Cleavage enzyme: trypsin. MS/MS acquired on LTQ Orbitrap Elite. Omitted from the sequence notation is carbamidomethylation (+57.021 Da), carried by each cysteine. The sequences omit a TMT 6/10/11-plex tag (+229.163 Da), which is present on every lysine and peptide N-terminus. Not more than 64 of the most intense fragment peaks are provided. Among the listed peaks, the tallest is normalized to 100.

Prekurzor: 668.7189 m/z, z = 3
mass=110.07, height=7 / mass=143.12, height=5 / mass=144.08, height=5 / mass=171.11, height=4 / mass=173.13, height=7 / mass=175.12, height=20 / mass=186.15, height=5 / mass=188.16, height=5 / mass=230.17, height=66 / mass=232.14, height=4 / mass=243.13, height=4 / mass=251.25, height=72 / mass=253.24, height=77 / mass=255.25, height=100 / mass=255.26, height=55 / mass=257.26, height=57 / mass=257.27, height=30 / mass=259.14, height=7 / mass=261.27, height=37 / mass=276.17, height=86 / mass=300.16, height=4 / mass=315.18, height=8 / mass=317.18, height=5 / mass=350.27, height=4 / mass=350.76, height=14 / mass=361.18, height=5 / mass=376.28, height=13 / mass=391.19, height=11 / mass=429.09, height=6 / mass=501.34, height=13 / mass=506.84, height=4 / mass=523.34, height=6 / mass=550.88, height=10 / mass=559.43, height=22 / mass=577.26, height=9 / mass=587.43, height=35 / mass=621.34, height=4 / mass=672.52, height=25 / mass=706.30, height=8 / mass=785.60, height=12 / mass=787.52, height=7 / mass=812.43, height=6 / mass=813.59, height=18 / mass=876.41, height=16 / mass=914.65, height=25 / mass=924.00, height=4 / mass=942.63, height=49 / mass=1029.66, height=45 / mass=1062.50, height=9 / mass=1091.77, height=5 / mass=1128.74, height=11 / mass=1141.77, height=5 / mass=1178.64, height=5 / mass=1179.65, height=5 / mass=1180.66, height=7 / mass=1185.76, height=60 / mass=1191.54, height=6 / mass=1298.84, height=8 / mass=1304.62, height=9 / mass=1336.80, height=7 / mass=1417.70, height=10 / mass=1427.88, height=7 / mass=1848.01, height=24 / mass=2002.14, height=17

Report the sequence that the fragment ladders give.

From precursor m/z 668.7189 and charge 3+, the neutral mass comes to 2003.135 Da.

y series, read from the C-terminus, starting from water plus a proton (19.018):
y1 175.12: +156.10 = R
y2 276.17: +101.05 = T
y3 391.19: +115.02 = D
y 577.26: +186.07 = a mass that would fit W, or A + D, or E + G
y 706.30: +129.04 = E
y 876.41: +170.11 = a mass that would fit A + V, or G + L/I
y 1062.50: +186.09 = a mass that would fit W, or S + V
y 1191.54: +129.04 = E
y 1304.62: +113.08 = L/I
y 1417.70: +113.08 = L/I
Last y -> MH+ (whole peptide): 586.44 = K(+229.16) with the terminal +229.16

b series, read from the N-terminus, starting from a proton (1.007):
b1 587.43: +586.42 = K(+229.16) with the terminal +229.16
b3 813.59: +226.16 = a mass that would fit L/I + L/I
b4 942.63: +129.04 = E
b5 1029.66: +87.03 = S
b6 1128.74: +99.08 = V
b7 1185.76: +57.02 = G
b8 1298.84: +113.08 = L/I
b9 1427.88: +129.04 = E

Sequence with mass gaps: KLLESVGLE[gap 186.07]DTR. Leu and Ile weigh the same, so both are written L.

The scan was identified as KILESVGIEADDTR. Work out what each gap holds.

- AD: calculated 186.064, observed 186.07
Its calculated mass is 2003.130 Da, and the precursor gives 2003.135.

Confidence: 99%
Fragment ions: int(GI-28) 143.12; int(GI) 171.11; y1 175.12; tag ion 230.17; int(LE) 243.13; y2-17 259.14; y2 276.17; int(GIE) 300.16; b2^2 350.76; y3 391.19; a1 559.43; y5 577.26; b1 587.43; a2 672.52; y6 706.30; a3 785.60; b3 813.59; y8 876.41; a4 914.65; b4 942.63; b5 1029.66; y10 1062.50; b6 1128.74; b7 1185.76; y11 1191.54; b8 1298.84; y12 1304.62; y13 1417.70; b9 1427.88